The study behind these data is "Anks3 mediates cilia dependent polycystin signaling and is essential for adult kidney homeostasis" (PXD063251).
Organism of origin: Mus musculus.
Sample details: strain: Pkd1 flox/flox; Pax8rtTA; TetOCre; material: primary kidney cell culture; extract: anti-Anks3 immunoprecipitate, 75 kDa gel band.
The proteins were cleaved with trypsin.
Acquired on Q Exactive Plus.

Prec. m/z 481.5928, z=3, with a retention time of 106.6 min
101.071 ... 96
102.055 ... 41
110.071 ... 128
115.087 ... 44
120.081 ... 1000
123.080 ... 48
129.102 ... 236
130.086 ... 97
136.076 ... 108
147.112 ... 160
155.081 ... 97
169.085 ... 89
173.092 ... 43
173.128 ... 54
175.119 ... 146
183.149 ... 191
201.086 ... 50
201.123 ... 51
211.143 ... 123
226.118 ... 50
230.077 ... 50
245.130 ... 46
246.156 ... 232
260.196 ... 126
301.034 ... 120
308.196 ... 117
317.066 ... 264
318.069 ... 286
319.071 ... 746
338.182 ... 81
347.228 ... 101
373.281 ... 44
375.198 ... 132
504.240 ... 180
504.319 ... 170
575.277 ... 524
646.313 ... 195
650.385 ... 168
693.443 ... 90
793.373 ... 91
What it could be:
1. LPPITQFAAEEAR, probability 99%
Formula: C65H103N17O20
Calculated monoisotopic mass: 1441.7565 Da
Bond coverage: 9 of 12
From protein: WD repeat domain 36 (Wdr36, Q3TAQ9)
Protein positions: 388-400
Observed mass: 1441.757 Da
Matched peaks:
101.071 ... 96 (Q immonium)
102.055 ... 41 (E immonium)
110.071 ... 128 (?)
115.087 ... 44 (?)
120.081 ... 1000 (F immonium)
123.080 ... 48 (?)
129.102 ... 236 (?)
130.086 ... 97 (?)
136.076 ... 108 (?)
147.112 ... 160 (?)
155.081 ... 97 (?)
169.085 ... 89 (?)
173.092 ... 43 (int AE-CO)
173.128 ... 54 (?)
175.119 ... 146 (y_1)
183.149 ... 191 (a_2)
201.086 ... 50 (int AE)
201.123 ... 51 (?)
211.143 ... 123 (b_2)
226.118 ... 50 (?)
230.077 ... 50 (?)
245.130 ... 46 (?)
246.156 ... 232 (y_2)
260.196 ... 126 (?)
301.034 ... 120 (?)
308.196 ... 117 (b_3)
317.066 ... 264 (?)
318.069 ... 286 (?)
319.071 ... 746 (?)
338.182 ... 81 (?)
347.228 ... 101 (?)
373.281 ... 44 (?)
375.198 ... 132 (y_3)
504.240 ... 180 (y_4)
504.319 ... 170 (b_5-H2O)
575.277 ... 524 (y_5)
646.313 ... 195 (y_6)
650.385 ... 168 (b_6)
693.443 ... 90 (?)
793.373 ... 91 (?)